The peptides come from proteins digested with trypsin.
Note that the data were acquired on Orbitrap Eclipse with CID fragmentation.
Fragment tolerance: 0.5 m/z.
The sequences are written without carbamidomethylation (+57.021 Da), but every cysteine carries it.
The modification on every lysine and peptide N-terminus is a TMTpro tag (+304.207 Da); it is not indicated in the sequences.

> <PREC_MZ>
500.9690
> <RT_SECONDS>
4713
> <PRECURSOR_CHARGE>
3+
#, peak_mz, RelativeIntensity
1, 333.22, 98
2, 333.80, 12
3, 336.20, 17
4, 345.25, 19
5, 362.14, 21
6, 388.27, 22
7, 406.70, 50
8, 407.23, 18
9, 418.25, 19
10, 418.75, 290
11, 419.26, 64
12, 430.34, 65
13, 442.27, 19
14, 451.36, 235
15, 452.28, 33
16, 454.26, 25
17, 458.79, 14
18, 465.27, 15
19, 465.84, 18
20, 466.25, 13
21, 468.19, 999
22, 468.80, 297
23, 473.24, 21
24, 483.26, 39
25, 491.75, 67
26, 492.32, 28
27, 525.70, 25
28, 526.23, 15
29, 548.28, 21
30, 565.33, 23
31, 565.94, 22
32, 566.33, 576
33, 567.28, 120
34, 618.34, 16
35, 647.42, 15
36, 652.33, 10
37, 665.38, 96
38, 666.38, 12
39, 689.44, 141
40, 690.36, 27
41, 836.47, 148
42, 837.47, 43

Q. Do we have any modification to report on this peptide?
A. None.

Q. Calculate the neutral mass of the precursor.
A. Evaluating 3 × (m/z − 1.00728) gives 1499.885 Da.

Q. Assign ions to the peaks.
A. 451.36 -> y(1) +K; 566.33 -> y(2) +D; 665.38 -> y(3) +V; 333.22 -> y(3)^2+; 406.70 -> y(4)^2+ +F; 689.44 -> b(4); 836.47 -> b(5) +F; 418.75 -> b(5)^2+; 468.19 -> b(6)^2+ +V; 548.28 -> y(2)-18; 452.28 -> y(1) iso1; 567.28 -> y(2) iso1; 666.38 -> y(3) iso1; 690.36 -> b(4) iso1; 837.47 -> b(5) iso1

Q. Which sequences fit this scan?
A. ELAAFVDK [99%]

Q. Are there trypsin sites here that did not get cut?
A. No site was missed.

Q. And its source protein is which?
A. Putative secreted lipase (KY5_7581, A0A291QLM0), residues 128 to 135.

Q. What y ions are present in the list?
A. y1, y2, y3 and y4.